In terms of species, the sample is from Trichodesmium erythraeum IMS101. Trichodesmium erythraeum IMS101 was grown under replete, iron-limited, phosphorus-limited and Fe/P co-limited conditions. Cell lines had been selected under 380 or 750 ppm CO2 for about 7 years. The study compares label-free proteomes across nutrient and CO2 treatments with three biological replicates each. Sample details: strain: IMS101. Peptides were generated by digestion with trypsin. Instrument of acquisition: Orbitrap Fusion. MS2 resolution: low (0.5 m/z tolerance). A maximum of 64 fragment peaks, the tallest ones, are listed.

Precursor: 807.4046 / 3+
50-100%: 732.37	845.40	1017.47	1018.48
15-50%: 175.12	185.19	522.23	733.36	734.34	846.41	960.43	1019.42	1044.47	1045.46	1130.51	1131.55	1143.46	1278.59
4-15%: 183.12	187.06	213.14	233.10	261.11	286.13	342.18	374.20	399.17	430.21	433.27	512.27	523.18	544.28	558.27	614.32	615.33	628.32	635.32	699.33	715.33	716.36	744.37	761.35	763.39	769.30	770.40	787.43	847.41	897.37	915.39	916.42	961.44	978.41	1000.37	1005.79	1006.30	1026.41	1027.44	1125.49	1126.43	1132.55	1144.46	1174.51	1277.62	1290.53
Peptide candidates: {"ETGEIKEQEVFIGDLPLMTDR": 0.99}
Mods: none; Elemental formula: C105H170N26O37S; Calculated mass: 2419.1941 Da; Mass error: -0.9 ppm; Intensity explained: 69%; From protein: DNA-directed RNA polymerase subunit beta (rpoB, Q110H1); Protein positions: 97-117
Ion assignments: [(175.12, "y1+"), (213.14, "b2-H2O+"), (374.20, "y3-NH3+"), (399.17, "b4-H2O+"), (512.27, "b5-H2O+"), (522.23, "y4+"), (635.32, "y5+"), (715.33, "y6-NH3+"), (732.37, "y6+"), (733.36, "y6+ 13C"), (744.37, "y13-H2O++"), (769.30, "b7-H2O+"), (770.40, "b7-NH3+"), (787.43, "b7+"), (845.40, "y7+"), (846.41, "y7+ 13C"), (897.37, "b8-H2O+"), (915.39, "b8+"), (960.43, "y8+"), (961.44, "y8+ 13C"), (1000.37, "y9-NH3+"), (1017.47, "y9+"), (1018.48, "y9+ 13C"), (1026.41, "b9-H2O+"), (1027.44, "b9-NH3+"), (1044.47, "b9+"), (1045.46, "b9+ 13C"), (1125.49, "b10-H2O+"), (1126.43, "b10-H2O+ 13C"), (1130.51, "y10+"), (1143.46, "b10+"), (1144.46, "b10+ 13C"), (1277.62, "y11+"), (1290.53, "b11+")]